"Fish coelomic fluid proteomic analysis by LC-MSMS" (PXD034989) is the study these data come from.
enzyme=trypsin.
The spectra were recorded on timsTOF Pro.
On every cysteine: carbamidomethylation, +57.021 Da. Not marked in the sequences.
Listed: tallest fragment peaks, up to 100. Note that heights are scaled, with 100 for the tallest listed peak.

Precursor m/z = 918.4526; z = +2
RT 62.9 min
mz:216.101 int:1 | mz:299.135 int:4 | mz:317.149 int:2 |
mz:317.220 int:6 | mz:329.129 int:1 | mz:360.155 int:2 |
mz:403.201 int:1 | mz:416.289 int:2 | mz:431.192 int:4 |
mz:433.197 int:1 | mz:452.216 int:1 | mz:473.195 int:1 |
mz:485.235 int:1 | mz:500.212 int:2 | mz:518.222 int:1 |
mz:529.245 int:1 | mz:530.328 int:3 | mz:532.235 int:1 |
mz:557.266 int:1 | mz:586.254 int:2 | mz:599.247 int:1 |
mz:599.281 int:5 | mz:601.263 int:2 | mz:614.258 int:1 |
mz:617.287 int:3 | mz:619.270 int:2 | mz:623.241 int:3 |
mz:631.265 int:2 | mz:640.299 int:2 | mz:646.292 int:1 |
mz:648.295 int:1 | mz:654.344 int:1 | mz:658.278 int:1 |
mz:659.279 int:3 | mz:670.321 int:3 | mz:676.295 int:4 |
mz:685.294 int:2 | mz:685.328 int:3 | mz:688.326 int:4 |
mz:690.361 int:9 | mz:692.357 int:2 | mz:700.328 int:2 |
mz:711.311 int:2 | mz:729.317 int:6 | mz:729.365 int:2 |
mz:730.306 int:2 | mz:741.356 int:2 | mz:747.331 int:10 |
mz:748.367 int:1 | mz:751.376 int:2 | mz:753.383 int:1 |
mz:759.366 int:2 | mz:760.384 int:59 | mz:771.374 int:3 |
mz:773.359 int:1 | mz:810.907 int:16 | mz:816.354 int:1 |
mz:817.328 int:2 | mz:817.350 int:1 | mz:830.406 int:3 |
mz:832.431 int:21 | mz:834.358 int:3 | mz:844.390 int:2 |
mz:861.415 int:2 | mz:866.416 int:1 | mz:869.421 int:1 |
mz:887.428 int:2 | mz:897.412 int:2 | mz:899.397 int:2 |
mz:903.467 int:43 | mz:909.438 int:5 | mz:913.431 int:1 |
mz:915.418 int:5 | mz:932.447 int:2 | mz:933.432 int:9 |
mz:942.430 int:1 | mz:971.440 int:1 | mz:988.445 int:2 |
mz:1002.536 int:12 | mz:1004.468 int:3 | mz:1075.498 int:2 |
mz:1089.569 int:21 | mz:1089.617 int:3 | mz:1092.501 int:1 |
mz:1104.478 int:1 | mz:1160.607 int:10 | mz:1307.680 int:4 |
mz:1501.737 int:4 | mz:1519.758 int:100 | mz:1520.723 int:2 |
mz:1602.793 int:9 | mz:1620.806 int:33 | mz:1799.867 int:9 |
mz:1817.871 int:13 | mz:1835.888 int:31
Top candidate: NTTPDFASVAAACNVAVK
Confidence: confident, 99%
Mods: only the fixed ones
Molecular formula: C78H126N22O27S
Error: +1.3 ppm
Backbone bonds with an ion: 14 of 17
Order not fixed by the main ion series: P4-D5, A16-K18
Assignments: 317.220 -> y3; 416.289 -> y4; 530.328 -> y5; 690.361 -> y6; 832.431 -> y8; 903.467 -> y9; 1002.536 -> y10; 1089.569 -> y11; 1160.607 -> y12; 1307.680 -> y13; 654.344 -> y13^2; 1519.758 -> y15; 760.384 -> y15^2; 1620.806 -> y16; 810.907 -> y16^2; 861.415 -> y17^2; 216.101 -> b2; 317.149 -> b3; 676.295 -> b6; 747.331 -> b7; 834.358 -> b8; 933.432 -> b9; 1004.468 -> b10; 1075.498 -> b11; 1501.737 -> y15-18; 751.376 -> y15-18^2; 1602.793 -> y16-18; 299.135 -> b3-18; 658.278 -> b6-18; 659.279 -> b6-17; 729.317 -> b7-18; 730.306 -> b7-17; 816.354 -> b8-18; 817.328 -> b8-17; 915.418 -> b9-18; 648.295 -> a6; 909.438 -> precursor-18^2; 1835.888 -> precursor; 360.155 -> int(PDF); 431.192 -> int(PDFA); 518.222 -> int(PDFAS)